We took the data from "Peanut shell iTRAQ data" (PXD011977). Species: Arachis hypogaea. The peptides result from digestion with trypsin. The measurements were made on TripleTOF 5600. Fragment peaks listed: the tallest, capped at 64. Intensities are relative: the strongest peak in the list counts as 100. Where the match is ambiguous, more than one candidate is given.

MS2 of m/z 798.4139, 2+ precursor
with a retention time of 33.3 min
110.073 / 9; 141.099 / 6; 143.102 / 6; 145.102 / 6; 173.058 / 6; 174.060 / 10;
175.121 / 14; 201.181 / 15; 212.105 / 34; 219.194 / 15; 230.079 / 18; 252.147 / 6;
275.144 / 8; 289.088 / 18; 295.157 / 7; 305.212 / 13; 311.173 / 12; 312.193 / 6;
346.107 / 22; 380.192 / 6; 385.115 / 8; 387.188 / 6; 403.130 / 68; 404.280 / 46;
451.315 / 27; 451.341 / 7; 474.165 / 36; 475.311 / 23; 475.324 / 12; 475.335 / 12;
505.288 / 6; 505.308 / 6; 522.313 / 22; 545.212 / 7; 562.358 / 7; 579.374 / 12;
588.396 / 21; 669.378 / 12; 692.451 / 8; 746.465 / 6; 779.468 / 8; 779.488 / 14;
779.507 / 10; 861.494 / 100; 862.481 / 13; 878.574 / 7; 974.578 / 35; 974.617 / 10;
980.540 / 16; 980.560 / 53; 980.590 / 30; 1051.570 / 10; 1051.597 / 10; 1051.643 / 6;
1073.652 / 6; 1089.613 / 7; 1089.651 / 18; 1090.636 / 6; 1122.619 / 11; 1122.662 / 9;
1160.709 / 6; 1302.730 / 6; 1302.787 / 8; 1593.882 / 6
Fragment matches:
m/z 403.130: b4
m/z 980.560: y8
m/z 474.165: b5
m/z 346.107: b3
m/z 522.313: y4
m/z 289.088: b2
m/z 230.079: internal DGG
m/z 175.121: y1
m/z 669.378: y5
m/z 311.173: internal AAAP
m/z 174.060: b1
m/z 1051.597: y9
m/z 110.073: Imm-H
m/z 1122.662: y10
m/z 385.115: b4-H2O
m/z 545.212: b6
m/z 295.157: y2-NH3
m/z 505.288: y4-NH3
m/z 312.193: internal PTL
Proposed peptide: (ac)-MDGGAAAPTLFPLHR 99%
Mods: acetylation on the N-terminus; Elemental formula: C71H110N20O20S; Calculated mass: 1594.7926 Da; Cleavages seen: 10 of 14; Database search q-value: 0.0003; Measured neutral mass: 1594.813 Da